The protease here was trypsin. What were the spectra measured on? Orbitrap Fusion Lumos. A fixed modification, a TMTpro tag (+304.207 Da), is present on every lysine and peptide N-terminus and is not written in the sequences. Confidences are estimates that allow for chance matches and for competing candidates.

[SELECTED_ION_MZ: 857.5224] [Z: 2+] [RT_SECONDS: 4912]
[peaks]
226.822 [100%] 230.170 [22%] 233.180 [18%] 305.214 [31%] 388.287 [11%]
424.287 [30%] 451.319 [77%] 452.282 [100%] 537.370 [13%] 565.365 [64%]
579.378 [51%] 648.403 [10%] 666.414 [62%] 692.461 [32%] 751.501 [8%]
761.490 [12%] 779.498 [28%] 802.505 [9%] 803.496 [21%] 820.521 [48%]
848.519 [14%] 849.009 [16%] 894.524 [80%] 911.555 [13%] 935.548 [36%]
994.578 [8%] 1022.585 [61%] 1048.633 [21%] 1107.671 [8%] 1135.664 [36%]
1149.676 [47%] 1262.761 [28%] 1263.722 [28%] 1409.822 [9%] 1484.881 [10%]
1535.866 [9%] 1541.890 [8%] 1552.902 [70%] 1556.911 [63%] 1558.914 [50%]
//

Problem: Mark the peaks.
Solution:
mz,ion
451.32,y1
579.38,y2
692.46,y3
820.52,y4
935.55,y5
1048.63,y6
1149.68,y7
1262.76,y8
452.28,b1
565.37,b2
666.41,b3
779.50,b4
894.52,b5
1022.59,b6
1135.66,b7
1263.72,b8
802.51,y4-H2O
803.50,y4-NH3
648.40,b3-H2O
761.49,b4-H2O
424.29,a1
537.37,a2
751.50,a4
1107.67,a7
848.52,parent-H2O^2
849.01,parent-NH3^2
305.21,whole tag

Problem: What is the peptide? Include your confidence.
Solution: FITLDQLQK - confident

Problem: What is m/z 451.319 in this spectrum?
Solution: The peak at m/z 451.319 is assigned to y1, which represents the last residue (K), charge 1+.